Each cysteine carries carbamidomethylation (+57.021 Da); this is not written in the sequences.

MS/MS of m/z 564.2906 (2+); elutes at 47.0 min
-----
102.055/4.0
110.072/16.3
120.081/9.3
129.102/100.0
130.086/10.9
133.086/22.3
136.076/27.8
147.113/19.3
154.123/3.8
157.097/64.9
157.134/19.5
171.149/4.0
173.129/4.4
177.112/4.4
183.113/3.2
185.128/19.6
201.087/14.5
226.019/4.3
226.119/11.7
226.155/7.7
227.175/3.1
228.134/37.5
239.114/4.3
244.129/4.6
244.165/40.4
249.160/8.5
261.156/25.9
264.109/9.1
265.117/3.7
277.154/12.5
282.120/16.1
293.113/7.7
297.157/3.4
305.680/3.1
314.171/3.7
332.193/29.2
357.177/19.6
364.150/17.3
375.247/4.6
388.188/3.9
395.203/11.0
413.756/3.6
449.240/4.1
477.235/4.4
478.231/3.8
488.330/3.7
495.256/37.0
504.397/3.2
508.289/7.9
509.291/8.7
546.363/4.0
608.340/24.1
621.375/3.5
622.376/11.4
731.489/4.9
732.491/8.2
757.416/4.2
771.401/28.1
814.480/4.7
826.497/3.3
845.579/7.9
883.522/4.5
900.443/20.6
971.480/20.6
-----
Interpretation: (+43.01)-LAEYLYANK, fairly confident
Molecular formula: C52H78N12O16; Theoretical neutral mass: 1126.5659 Da; Precursor error: +0.7 ppm; Matched intensity: 63%; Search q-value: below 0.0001; Source protein: NAD-dependent malic enzyme, mitochondrial (Me2, Q99KE1); Protein positions: 530-538; Neutral mass: 1126.567 Da; Residues the ladder does not order: none
Fragment annotation: a1 = 129.10 | b1 = 157.10 | b2 = 228.13 | y4 = 495.26 | y3 = 332.19 | y6 = 771.40 | Imm-Y = 136.08 | y2 = 261.16 | y5 = 608.34 | y7 = 900.44 | y8 = 971.48 | b3 = 357.18 | y1 = 147.11 | AEY internal = 364.15 | AE internal = 201.09 | YL internal = 277.15 | y1-NH3 = 130.09 | YL-CO internal = 249.16 | EY internal = 293.11 | y2-NH3 = 244.13 | y8-H2O 2+ = 477.24 | Imm-E = 102.06 | y4-NH3 = 478.23 | EY-CO internal = 265.12

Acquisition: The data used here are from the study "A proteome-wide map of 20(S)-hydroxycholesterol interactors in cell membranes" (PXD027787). Biological source: Mus musculus. Experimental condition: strain: NIH3T3; material: cell lysate; extract: biotinylated 20(S)-hydroxycholesterol probe pulldown. Protein cleavage by trypsin. Fragmentation type: HCD.